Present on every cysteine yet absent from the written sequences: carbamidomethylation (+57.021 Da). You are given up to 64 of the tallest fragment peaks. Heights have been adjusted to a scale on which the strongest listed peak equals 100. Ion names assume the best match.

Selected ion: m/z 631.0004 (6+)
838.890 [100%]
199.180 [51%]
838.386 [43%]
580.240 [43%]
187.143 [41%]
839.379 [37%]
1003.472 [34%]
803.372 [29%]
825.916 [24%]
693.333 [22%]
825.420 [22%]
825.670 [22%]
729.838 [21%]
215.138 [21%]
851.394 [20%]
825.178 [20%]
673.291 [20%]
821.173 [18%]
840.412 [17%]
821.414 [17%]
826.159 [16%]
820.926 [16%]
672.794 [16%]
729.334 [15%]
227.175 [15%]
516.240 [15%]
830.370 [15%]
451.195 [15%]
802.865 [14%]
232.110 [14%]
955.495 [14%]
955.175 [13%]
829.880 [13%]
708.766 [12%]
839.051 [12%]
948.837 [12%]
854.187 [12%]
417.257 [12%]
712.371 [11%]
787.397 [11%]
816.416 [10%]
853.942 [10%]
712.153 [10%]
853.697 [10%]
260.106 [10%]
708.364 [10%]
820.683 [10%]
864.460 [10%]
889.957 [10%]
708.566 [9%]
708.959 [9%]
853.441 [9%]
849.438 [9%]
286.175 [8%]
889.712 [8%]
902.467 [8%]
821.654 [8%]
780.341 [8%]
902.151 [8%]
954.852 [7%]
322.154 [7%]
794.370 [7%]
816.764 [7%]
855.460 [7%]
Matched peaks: 199.180 a2 | 227.175 b2 | 322.154 y2 | 451.195 y3 | 516.240 y4-CH4SO | 580.240 y4 | 693.333 y5 | 787.397 y7-CH4SO | 794.370 y6 | 816.416 b14++ | 816.764 b21+++ | 851.394 y7 | 855.460 y15-NH3++ | 902.151 b24+++
Ranking:
* LLGSIDIDHTQYKFGHTKVFFKAGLLGTLEEM[Oxidation]R, 90%
Chemical formula: C173H270N44O49S
Cleavages seen: 10 of 32
Organism: Mus musculus
Order taken from the database: G3-F14, G15-F21, K22-G24, M32-R33

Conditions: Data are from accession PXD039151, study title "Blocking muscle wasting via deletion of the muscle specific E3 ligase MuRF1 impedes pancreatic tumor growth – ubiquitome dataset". organism=Mus musculus. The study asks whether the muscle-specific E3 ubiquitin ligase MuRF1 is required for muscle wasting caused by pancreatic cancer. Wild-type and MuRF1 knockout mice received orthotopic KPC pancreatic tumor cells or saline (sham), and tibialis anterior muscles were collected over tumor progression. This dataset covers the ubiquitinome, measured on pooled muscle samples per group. The sample: material: tibialis anterior muscle (pooled); extract: diGly (K-ε-GG) ubiquitin remnant peptide enrichment. Digested with trypsin. Instrument: Orbitrap Fusion Lumos (fragmentation by HCD).